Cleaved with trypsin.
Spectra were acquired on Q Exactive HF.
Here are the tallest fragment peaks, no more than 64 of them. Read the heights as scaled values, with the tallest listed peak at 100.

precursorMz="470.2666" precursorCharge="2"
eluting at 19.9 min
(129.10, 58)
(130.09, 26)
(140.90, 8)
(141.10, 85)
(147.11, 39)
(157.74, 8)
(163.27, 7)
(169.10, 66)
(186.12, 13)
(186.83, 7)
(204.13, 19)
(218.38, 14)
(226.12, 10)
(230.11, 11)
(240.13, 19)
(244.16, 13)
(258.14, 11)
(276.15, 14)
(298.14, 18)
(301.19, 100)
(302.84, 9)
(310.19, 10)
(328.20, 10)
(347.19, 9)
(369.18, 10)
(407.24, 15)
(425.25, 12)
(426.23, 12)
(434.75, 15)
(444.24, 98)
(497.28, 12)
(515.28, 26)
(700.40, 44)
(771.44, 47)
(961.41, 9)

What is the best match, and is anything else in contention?
APAGKAPAEK - firm, 99%

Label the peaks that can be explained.
129.10 (y1-H2O), 130.09 (y1-NH3), 141.10 (a2), 147.11 (y1), 169.10 (b2), 186.12 (int(GK)), 226.12 (int(PAG)), 240.13 (b3), 258.14 (y5++), 276.15 (y2), 298.14 (int(PAE)), 328.20 (int(AGKA)), 347.19 (y3), 369.18 (int(APAE)), 407.24 (b5-H2O), 425.25 (b5), 426.23 (y4-H2O), 434.75 (y9++), 444.24 (y4), 497.28 (y5-H2O), 515.28 (y5), 700.40 (y7), 771.44 (y8)

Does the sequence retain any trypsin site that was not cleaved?
Missed sites: 1, after K5.

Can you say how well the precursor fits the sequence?
Calculation gives m/z 470.2665, hence an error of +0.1 ppm.